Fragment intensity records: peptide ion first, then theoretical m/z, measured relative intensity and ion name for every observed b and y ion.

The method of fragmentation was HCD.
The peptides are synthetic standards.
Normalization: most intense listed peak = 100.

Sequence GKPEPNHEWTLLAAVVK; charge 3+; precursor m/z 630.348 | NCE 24
147.113 1.2 = y1 / 186.124 30.3 = b2 / 246.181 1.9 = y2 / 345.250 0.3 = y3 / 380.690 1.7 = b7++ /
412.219 1.3 = b4 / 416.287 1.2 = y4 / 445.212 9.6 = b8++ / 487.324 3.1 = y5 / 500.813 0.4 = y9++ /
538.251 5.6 = b9++ / 588.775 3.8 = b10++ / 600.408 4.5 = y6 / 623.315 0.5 = b6 / 633.864 1.1 = y11++ /
645.317 3.1 = b11++ / 701.859 2.5 = b12++ / 713.492 3.9 = y7 / 737.378 2.1 = b13++ / 739.412 17.7 = y13++ /
760.374 1.8 = b7 / 772.896 2.8 = b14++ / 803.933 1.6 = y14++ / 814.540 6.6 = y8 / 822.431 2.8 = b15++ /
852.459 100.0 = y15++ / 871.965 0.9 = b16++ / 889.416 1.1 = b8 / 1000.619 7.2 = y9 / 1129.662 1.5 = y10 /
1477.816 0.4 = y13

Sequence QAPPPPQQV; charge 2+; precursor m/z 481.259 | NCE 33
118.086 43.4 = y1 / 200.103 25.0 = b2 / 246.145 55.4 = y2 / 297.156 37.5 = b3 / 394.208 94.3 = b4 /
471.256 22.0 = y4 / 491.261 100.0 = b5 / 568.309 88.4 = y5 / 588.314 17.6 = b6 / 665.362 20.1 = y6 /
716.373 29.3 = b7 / 762.414 31.4 = y7

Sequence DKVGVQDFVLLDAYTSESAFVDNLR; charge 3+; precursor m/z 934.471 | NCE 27
175.119 12.6 = y1 / 244.129 10.2 = b2 / 288.203 5.9 = y2 / 343.198 15.7 = b3 / 402.246 26.9 = y3 /
499.287 10.0 = b5 / 517.273 67.9 = y4 / 551.301 10.2 = b10++ / 616.341 52.1 = y5 / 627.346 14.1 = b6 /
665.356 26.5 = b12++ / 700.875 21.0 = b13++ / 742.373 12.3 = b7 / 763.410 100.0 = y6 / 832.930 16.2 = b15++ /
834.447 64.7 = y7 / 889.441 8.9 = b8 / 907.452 9.7 = y16++ / 921.479 97.7 = y8 / 984.483 7.6 = b18++ /
988.510 34.7 = b9 / 1050.521 40.4 = y9 / 1101.594 32.1 = b10 / 1137.553 75.5 = y10 / 1214.678 12.8 = b11 /
1238.601 60.3 = y11 / 1329.705 10.9 = b12 / 1400.742 22.8 = b13 / 1563.805 14.1 = b14

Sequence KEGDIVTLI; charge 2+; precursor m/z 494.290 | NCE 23
132.102 80.2 = y1 / 245.186 40.3 = y2 / 372.200 18.4 = b7++ / 428.742 7.7 = b8++ / 543.277 9.1 = b5 /
642.346 30.7 = b6 / 743.393 98.7 = b7 / 856.477 100.0 = b8

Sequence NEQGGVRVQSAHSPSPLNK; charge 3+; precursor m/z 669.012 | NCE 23
147.113 9.5 = y1 / 244.093 28.4 = b2 / 261.156 9.4 = y2 / 372.151 7.7 = b3 / 440.238 10.8 = y8++ /
484.749 5.8 = b9++ / 632.313 45.4 = b12++ / 655.377 47.8 = y6 / 675.829 100.0 = b13++ / 710.886 8.3 = y13++ /
742.409 40.1 = y7 / 788.931 10.9 = y15++ / 817.442 75.2 = y16++ / 872.940 49.4 = b17++ / 879.468 9.0 = y8 /
881.471 94.9 = y17++ / 929.961 21.7 = b18++ / 1126.560 10.2 = b11

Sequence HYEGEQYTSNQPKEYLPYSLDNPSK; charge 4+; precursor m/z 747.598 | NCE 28
147.113 3.0 = y1 / 301.130 9.4 = b2 / 308.622 1.9 = b5++ / 331.198 12.9 = y3 / 372.651 2.6 = b6++ /
380.695 2.3 = y7++ / 430.172 4.0 = b3 / 445.241 9.9 = y4 / 487.194 2.6 = b4 / 504.707 5.9 = b8++ /
510.753 100.0 = y9++ / 560.267 18.9 = y5 / 567.295 3.2 = y10++ / 616.236 9.6 = b5 / 618.936 3.1 = b15+++ /
669.273 5.9 = b11++ / 673.352 18.0 = y6 / 744.295 20.5 = b6 / 748.699 22.6 = y19+++ / 760.384 67.4 = y7 /
825.922 4.7 = y14++ / 846.368 41.0 = b14++ / 907.358 13.1 = b7 / 923.447 26.4 = y8 / 927.900 62.1 = b15++ /
946.973 3.8 = y16++ / 984.442 45.0 = b16++ / 990.489 7.6 = y17++ / 1008.406 7.6 = b8 / 1020.500 71.4 = y9 /
1041.013 6.7 = y18++ / 1209.481 4.0 = b10 / 1337.539 23.9 = b11